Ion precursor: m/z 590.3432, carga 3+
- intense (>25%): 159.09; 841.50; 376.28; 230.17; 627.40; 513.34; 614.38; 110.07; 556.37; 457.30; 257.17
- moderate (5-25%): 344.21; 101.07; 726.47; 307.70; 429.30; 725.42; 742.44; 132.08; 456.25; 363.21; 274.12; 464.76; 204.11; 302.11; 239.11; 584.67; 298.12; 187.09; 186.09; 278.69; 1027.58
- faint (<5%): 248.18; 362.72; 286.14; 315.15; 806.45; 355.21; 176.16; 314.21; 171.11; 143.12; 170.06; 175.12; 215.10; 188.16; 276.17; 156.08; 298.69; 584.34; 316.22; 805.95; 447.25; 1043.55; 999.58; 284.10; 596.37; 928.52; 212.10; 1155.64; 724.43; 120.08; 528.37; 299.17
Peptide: [TMT6plex]-NIVAVDWQTHK[TMT6plex]
Assignment confidence: 99%
Calculated mass: 1768.0037 Da; Mass error: +2.3 ppm; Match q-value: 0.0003; Neutral mass: 1768.008 Da; Residues the ladder does not order: none
Explained peaks: 376.28: y1, 513.34: y2, 257.17: y2^2+, 614.38: y3, 307.70: y3^2+, 742.44: y4, 928.52: y5, 464.76: y5^2+, 1043.55: y6, 344.21: b1, 457.30: b2, 556.37: b3, 627.40: b4, 726.47: b5, 841.50: b6, 1027.58: b7, 1155.64: b8, 596.37: y3-18, 298.69: y3-18^2+, 724.43: y4-18, 725.42: y4-17, 362.72: y4-18^2+, 363.21: y4-17^2+, 456.25: y5-17^2+, 316.22: a1, 429.30: a2, 528.37: a3, 999.58: a7, 584.34: prec-18^3+, 584.67: prec-17^3+, 143.12: internal VA-28, 171.11: internal VA, 215.10: internal VD, 239.11: internal TH, 274.12: internal DW-28, 286.14: internal AVD, 302.11: internal DW, 315.15: internal WQ, 101.07: Q immonium, 110.07: H immonium, 159.09: W immonium, 230.17: whole tag

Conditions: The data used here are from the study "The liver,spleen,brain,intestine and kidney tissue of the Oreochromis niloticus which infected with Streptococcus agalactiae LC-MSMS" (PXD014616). The sample derives from Oreochromis niloticus niloticus. The sample: fraction: 5. Enzymatic digestion was performed using trypsin. How were the spectra acquired? On Q Exactive, using HCD.